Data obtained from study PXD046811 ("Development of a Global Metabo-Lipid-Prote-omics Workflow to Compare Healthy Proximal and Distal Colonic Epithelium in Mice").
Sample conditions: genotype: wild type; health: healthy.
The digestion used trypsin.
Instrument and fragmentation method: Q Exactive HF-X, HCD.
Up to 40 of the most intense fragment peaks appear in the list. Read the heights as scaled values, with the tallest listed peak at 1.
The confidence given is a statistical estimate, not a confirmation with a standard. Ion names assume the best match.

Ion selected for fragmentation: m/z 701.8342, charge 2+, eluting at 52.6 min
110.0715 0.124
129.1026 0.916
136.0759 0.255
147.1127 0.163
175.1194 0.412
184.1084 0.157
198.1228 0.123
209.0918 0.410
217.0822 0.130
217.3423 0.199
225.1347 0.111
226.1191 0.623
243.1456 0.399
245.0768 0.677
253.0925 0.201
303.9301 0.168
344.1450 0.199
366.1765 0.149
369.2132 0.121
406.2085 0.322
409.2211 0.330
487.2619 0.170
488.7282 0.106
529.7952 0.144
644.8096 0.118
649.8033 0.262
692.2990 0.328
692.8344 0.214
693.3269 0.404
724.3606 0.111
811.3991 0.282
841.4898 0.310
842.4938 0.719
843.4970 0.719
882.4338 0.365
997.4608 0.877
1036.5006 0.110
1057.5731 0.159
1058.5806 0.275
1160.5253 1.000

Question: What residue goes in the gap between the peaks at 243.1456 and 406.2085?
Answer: The gap comes to 163.0629. The residue that fits is tyrosine (Y), residue mass 163.0633.

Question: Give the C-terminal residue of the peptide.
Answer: Arginine, symbol R.

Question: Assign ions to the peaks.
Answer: immonium Y (136.08), y1 (175.12), b2-18 (225.13), b2-17 (226.12), b2 (243.15), b3 (406.21), y3 (409.22), b9-18^2 (488.73), y11^2 (644.81), p-18^2 (692.83), p-17^2 (693.33), y6 (724.36), y7 (811.40), y8 (882.43), y9 (997.46), y10 (1160.53)

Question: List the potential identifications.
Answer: NKYDASSIDFSR
Conf.: firm, 99%
Other possibilities: none in contention

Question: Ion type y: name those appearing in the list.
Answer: y1, y3, y6, y7, y8, y9, y10 and y11.

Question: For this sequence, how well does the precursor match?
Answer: Theoretical m/z 701.8335; mass error +1.0 ppm.